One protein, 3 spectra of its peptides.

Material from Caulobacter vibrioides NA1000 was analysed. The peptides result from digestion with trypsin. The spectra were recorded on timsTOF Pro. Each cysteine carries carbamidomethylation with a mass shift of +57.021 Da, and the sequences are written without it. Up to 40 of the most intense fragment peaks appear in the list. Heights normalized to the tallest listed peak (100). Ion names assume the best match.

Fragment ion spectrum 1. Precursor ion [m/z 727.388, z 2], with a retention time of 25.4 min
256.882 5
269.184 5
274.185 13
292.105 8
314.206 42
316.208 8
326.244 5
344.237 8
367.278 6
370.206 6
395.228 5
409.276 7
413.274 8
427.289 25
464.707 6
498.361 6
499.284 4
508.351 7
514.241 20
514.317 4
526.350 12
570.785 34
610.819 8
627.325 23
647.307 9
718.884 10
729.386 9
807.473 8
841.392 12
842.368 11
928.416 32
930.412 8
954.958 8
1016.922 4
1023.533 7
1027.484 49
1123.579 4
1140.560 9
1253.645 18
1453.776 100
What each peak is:
y2	274.19
b3	314.21
VII internal	326.24
b8-18^2	395.23
b4-18	409.28
IIVS internal	413.27
b4	427.29
y8^2	464.71
a5	498.36
b5-18	508.35
y9^2	514.24
b5	526.35
y10^2	570.79
y11^2	627.33
y5	647.31
parent-17^2	718.88
b8	807.47
y7	841.39
y8	928.42
y9	1027.48
y10	1140.56
y11	1253.65
Rank 1: TVIIVSGHDEEVR
Estimated confidence: 99%

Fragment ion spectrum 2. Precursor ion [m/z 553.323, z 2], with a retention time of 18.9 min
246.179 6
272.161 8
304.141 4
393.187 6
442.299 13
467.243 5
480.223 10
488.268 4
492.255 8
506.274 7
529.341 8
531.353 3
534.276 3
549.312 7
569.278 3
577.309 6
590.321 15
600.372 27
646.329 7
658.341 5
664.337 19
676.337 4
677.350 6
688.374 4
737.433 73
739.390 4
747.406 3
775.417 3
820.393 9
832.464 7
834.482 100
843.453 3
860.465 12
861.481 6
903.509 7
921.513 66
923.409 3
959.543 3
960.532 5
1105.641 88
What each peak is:
y2	246.18
b3	272.16
SPHA internal	393.19
y4	442.30
b5-18	488.27
b5	506.27
y5	529.34
a6	549.31
b6	577.31
y6	600.37
b7-18	646.33
b7	664.34
y7	737.43
a9	832.46
y8	834.48
b9	860.47
y9-18	903.51
y9	921.51
b10	959.54
parent	1105.64
Rank 1: AISPHASPVVK
Estimated confidence: 99%

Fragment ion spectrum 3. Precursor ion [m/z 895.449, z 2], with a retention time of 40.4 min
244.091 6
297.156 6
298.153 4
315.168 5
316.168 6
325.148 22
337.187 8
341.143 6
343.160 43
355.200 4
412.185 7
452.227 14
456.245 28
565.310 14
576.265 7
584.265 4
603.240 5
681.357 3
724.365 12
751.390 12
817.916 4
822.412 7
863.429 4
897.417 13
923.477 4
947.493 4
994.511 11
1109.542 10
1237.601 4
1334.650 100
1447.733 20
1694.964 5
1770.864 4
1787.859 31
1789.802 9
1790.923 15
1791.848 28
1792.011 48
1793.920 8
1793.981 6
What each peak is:
b2	244.09
a3	315.17
b3-18	325.15
b3	343.16
PQDA internal	412.19
y3	452.23
b4	456.25
y4	565.31
PQDATA internal	584.27
b6	681.36
y12^2	724.37
y5	751.39
y6	822.41
y7	923.48
y8	994.51
y9	1109.54
y10	1237.60
y11	1334.65
y12	1447.73
Rank 1: ENVLPQDATAWINYR
Estimated confidence: 99%

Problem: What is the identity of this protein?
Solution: Carboxypeptidase S (CCNA_00773, A0A0H3C6J6).

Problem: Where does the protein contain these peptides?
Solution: TVIIVSGHDEEVR (186-198), AISPHASPVVK (300-310), ENVLPQDATAWINYR (352-366).

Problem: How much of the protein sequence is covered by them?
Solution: Together they cover 39 out of 492 residues (8%).